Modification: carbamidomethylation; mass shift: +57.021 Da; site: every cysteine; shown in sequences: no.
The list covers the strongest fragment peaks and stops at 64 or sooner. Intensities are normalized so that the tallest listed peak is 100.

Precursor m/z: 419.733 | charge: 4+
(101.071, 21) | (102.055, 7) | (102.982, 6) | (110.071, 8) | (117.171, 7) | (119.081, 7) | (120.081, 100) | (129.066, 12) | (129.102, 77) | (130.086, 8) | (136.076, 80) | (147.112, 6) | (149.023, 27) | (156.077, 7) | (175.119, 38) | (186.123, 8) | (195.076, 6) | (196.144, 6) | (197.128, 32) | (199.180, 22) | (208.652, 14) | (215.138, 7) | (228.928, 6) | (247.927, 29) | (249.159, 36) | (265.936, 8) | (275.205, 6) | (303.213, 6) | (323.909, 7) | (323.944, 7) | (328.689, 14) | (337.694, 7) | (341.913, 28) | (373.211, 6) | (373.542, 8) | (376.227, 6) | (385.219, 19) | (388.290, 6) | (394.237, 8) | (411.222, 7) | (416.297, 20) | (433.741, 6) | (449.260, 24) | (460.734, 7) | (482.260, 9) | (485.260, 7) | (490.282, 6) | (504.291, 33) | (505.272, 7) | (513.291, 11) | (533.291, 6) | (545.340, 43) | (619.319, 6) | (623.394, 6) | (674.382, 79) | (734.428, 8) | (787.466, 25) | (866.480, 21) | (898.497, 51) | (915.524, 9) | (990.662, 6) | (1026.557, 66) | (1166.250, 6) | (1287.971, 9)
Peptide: GKQAFTQQIEELKR
Est. probability: 99%
Chemical formula: C73H122N22O23
Monoisotopic mass: 1674.9053 Da
Matched intensity: 48%
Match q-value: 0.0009
Neutral mass: 1674.903 Da
Residues whose order the peaks leave open: G1-K2, Q3-A4, F5-Q7
Ion assignments: imm(F) = 120.081, y5+ = 674.382, y8-NH3+ = 1026.557, y7-NH3+ = 898.497, y4+ = 545.340, y1+ = 175.119, y6+ = 787.466, y7-H2O++ = 449.260, imm(Q) = 101.071, y3+ = 416.297, b4+ = 385.219, y5-H2O++ = 328.689, y3++ = 208.652, y8-H2O++ = 513.291, y7+ = 915.524, b2+ = 186.123, y6++ = 394.237, int(IEEL) = 485.260, y5++ = 337.694, imm(E) = 102.055, y2+ = 303.213

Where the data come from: The sample is from Mus musculus. Recorded for this sample: genotype: PABPN1 knockdown (shRNA); extract: acetyl-lysine peptide enrichment. The enzyme used for digestion was trypsin. Instrument used: Q Exactive.